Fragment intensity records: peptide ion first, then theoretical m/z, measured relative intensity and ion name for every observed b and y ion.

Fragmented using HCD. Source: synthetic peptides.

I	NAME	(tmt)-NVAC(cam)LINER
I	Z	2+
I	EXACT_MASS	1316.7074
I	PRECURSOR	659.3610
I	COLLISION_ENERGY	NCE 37
              m/z RelativeIntensity        assignment
=====================================================
          175.119               100               y_1
          304.162                 6               y_2
          344.213                56               b_1
          418.204                10               y_3
          443.282                36               b_2
          514.319                40               b_3
          531.289                 8               y_4
          644.373                 9               y_5
          674.349                70               b_4
          787.433                53               b_5
          804.403                14               y_6
          875.440                31               y_7
          900.517                19               b_6
          974.509                21               y_8
         1014.560                10               b_7
         1143.603                14               b_8

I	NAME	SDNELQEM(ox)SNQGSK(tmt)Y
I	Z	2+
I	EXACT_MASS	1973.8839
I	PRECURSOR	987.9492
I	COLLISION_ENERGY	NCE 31
              m/z RelativeIntensity        assignment
=====================================================
          317.109                15               b_3
          446.152                70               b_4
          539.339                32               y_2
          559.236                37               b_5
          626.371                29               y_3
          683.393               100               y_4
          765.377                14            y_11++
          811.451                37               y_5
          816.337                15               b_7
          925.494                37               y_6
          944.433                11            y_14++
         1012.526                77               y_7
         1159.562                28               y_8
         1288.604                39               y_9
         1416.663                19              y_10

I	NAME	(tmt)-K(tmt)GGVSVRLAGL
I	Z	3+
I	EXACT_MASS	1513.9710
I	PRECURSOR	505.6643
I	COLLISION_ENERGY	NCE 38
              m/z RelativeIntensity        assignment
=====================================================
          132.102                52               y_1
          189.123                55               y_2
          260.160                10               y_3
          294.218                20             b_1++
          322.728                10             b_2++
          351.239                18             b_3++
          373.245                 2               y_4
          400.773                38             b_4++
          444.289               100             b_5++
          493.824                50             b_6++
          529.346                 8               y_5
          663.935                 8             b_9++
          715.446                22               y_7
          800.539                 2               b_4
          814.515                 8               y_8
          871.536                 8               y_9
          928.557                32              y_10

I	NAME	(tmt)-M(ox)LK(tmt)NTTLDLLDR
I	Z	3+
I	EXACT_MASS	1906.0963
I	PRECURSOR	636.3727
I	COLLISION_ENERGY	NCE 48
              m/z RelativeIntensity        assignment
=====================================================
          175.119               100               y_1
          290.146                 8               y_2
          377.206                 2               b_1
          403.230                 5               y_3
          481.299                 1             b_4++
          516.314                46               y_4
          631.341                 4               y_5
          709.414                 2            y_10++
          744.425                 4               y_6
          765.956                 1            y_11++
          845.473                 4               y_7
          946.520                 2               y_8
         1060.563                 2               y_9

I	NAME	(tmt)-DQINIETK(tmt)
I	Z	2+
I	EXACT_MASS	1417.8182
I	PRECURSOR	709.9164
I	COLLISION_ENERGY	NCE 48
              m/z RelativeIntensity        assignment
=====================================================
          345.197               100               b_1
          376.276                20               y_1
          473.256                72               b_2
          477.323                20               y_2
          586.340                18               b_3
          606.366                 9               y_3
          700.383                33               b_4
          719.450                 4               y_4
          813.467                 4               b_5
          833.493                 3               y_5
          942.509                 2               b_6